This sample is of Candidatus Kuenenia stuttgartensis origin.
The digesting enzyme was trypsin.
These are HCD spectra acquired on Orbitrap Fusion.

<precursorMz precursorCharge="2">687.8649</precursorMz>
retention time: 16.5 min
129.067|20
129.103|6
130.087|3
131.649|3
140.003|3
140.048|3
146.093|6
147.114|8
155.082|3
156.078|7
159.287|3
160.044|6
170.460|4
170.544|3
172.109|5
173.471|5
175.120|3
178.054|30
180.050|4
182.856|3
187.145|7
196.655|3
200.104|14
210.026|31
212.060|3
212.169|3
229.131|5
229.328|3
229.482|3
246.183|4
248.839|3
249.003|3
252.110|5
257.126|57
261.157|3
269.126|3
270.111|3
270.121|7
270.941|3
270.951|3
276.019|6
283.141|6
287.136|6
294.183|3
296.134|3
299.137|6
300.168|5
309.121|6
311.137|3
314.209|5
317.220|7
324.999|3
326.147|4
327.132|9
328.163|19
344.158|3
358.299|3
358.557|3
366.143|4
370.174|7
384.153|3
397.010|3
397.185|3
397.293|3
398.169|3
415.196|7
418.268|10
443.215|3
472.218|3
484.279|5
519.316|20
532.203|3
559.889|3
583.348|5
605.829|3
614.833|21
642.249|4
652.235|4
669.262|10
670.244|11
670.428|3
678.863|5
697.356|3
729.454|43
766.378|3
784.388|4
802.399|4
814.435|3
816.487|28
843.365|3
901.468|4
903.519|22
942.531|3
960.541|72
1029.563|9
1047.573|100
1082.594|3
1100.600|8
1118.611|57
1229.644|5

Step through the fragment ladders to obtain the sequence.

The precursor appears at m/z 687.8649 with charge 2+; its neutral mass is 1373.715 Da.

Reading from the C-terminal end, the y series starts at water plus a proton (19.018):
y1 147.114: +128.096 = K
y2 246.183: +99.069 = V
y3 317.220: +71.037 = A
y4 418.268: +101.048 = T
y5 519.316: +101.048 = T
y7 729.454: +210.138 = a gap (could be L/I + P, in either order)
y8 816.487: +87.033 = S
y9 903.519: +87.032 = S
y10 960.541: +57.022 = G
y11 1047.573: +87.032 = S
y12 1118.611: +71.038 = A
Going from the last y ion to the whole peptide (MH+): 256.11 = tentatively Q + Q

We read the b series from the N-terminus, starting from a proton (1.007):
b? 129.067: +128.060 = a gap (could be Q, or A + G, in either order)
b? 257.126: +128.059 = Q
b? 328.163: +71.037 = A
b? 415.196: +87.033 = S
b? 472.218: +57.022 = G

Result: [128.060]QASGSS[210.138]TTAVK, incomplete where a mass is shown.

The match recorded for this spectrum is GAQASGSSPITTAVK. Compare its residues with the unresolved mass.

128.060: GA, 128.059 by calculation
210.138: PI, 210.137 by calculation
Its calculated mass is 1373.715 Da, and the precursor gives 1373.715.

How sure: 99%
Peak labels:
129.067 → b2
129.103 → y1-H2O
130.087 → y1-NH3
147.114 → y1
172.109 → internal AQ-CO
200.104 → internal AQ
229.131 → a3
246.183 → y2
257.126 → b3
269.126 → internal QAS-H2O
287.136 → internal QAS
300.168 → a4
311.137 → b4-NH3
317.220 → y3
328.163 → b4
344.158 → internal QASG
397.185 → b5-H2O
398.169 → b5-NH3
415.196 → b5
418.268 → y4
472.218 → b6
484.279 → internal PITTA
519.316 → y5
583.348 → internal PITTAV
614.833 → y13-H2O++
678.863 → precursor-H2O++
729.454 → y7
816.487 → y8
903.519 → y9
942.531 → y10-H2O
960.541 → y10
1029.563 → y11-H2O
1047.573 → y11
1100.600 → y12-H2O
1118.611 → y12
1229.644 → y13-NH3